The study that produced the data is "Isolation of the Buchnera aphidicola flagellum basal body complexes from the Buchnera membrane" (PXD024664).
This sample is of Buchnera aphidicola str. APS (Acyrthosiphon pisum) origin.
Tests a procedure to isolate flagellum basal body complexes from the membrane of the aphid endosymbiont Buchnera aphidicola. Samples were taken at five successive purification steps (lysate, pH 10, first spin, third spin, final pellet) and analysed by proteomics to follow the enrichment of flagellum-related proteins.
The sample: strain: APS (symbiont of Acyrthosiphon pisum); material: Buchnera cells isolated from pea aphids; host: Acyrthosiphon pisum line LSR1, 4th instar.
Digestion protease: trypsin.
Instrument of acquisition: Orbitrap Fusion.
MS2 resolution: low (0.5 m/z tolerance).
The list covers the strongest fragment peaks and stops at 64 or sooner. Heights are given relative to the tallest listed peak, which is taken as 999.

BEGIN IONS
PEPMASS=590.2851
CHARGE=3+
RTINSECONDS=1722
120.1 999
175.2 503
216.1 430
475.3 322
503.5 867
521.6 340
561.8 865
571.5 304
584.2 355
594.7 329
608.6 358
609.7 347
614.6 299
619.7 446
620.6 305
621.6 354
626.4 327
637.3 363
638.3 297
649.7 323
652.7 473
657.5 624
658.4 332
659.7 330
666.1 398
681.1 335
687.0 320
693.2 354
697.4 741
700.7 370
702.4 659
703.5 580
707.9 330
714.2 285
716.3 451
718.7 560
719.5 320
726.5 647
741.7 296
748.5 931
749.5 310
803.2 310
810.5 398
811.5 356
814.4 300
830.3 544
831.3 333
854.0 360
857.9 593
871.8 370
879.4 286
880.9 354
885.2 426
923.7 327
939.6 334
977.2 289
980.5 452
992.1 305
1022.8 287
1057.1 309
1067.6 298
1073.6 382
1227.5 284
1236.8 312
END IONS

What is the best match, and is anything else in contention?
FGISQYNEQINYHR
Estimated confidence: 0.99

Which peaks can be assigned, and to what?
y1 +R = 175.2; y3 +YH = 475.3; y5 +IN = 702.4; y8 +NEQ = 1073.6; y11++ +SQY = 726.5; b7 = 810.5; b9 +EQ = 1067.6; imm F = 120.1

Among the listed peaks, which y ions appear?
y1, y3, y5, y8 and y11.